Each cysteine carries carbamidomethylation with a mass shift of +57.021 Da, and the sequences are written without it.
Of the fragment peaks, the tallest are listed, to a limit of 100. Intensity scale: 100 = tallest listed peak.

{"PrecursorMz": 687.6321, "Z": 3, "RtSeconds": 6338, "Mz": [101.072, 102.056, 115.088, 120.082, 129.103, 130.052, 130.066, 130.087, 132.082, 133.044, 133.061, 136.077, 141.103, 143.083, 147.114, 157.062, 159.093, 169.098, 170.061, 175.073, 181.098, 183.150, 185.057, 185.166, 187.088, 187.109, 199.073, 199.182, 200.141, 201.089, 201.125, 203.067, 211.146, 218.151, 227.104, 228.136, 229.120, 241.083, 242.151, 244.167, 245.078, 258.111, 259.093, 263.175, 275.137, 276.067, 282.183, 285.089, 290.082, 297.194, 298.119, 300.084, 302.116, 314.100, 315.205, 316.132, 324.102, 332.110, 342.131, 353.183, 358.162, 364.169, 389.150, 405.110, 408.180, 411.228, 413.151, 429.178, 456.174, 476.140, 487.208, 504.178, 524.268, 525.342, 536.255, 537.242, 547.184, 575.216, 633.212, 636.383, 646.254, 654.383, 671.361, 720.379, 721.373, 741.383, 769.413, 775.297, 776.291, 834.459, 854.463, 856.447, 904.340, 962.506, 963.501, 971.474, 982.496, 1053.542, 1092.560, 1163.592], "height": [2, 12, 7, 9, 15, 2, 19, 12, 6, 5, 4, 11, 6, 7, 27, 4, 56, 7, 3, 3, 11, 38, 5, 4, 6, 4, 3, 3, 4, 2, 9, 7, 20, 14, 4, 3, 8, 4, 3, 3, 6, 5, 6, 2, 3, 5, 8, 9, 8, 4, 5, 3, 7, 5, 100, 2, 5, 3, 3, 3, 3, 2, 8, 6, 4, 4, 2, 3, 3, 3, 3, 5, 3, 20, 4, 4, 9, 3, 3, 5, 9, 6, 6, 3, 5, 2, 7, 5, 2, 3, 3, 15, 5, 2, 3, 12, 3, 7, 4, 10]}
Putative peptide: AADCEVEQ(deam)WDSDEPIPAK (secure, 98%)
Mods: deamidation on Q8 | Molecular formula: C87H129N21O35S | Precursor mass error: +3.1 ppm | Matched intensity: 71% | Cleavages seen: 14 of 17 | Protein match: Glyoxylate reductase/hydroxypyruvate reductase (GRHPR, Q9UBQ7) | Protein positions: 26-43 | Protein's organism: Homo sapiens | Measured neutral mass: 2059.874 Da
Peak identities: 147.114 (y_1); 218.151 (y_2); 315.205 (y_3); 525.342 (y_5); 263.175 (y_5^2); 654.383 (y_6); 769.413 (y_7); 856.447 (y_8); 971.474 (y_9); 143.083 (b_2); 258.111 (b_3); 547.184 (b_5); 646.254 (b_6); 775.297 (b_7); 904.340 (b_8); 129.103 (y_1-H2O); 130.087 (y_1-NH3); 200.141 (y_2-H2O); 201.125 (y_2-NH3); 297.194 (y_3-H2O); 115.088 (a_2); 141.103 (int PA-CO); 169.098 (int PA); 175.073 (int DS-CO); 183.150 (int PI-CO); 185.057 (int DS-H2O); 203.067 (int DS); 211.146 (int PI); 227.104 (int EP); 229.120 (int EV); 241.083 (int EQ(deam)-H2O); 245.078 (int DE); 259.093 (int EQ(deam)); 276.067 (int DC); 282.183 (int IPA); 290.082 (int CE); 302.116 (int WD); 314.100 (int SDE-H2O); 316.132 (int Q(deam)W); 332.110 (int SDE); 342.131 (int DEP); 358.162 (int EVE); 389.150 (int CEV); 405.110 (int DCE); 487.208 (int EVEQ(deam)); 504.178 (int DCEV); 102.056 (imm E); 133.044 (imm C(cam)); 159.093 (imm W)

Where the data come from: organism=Homo sapiens. Protein cleavage by trypsin. Precursors were fragmented using HCD.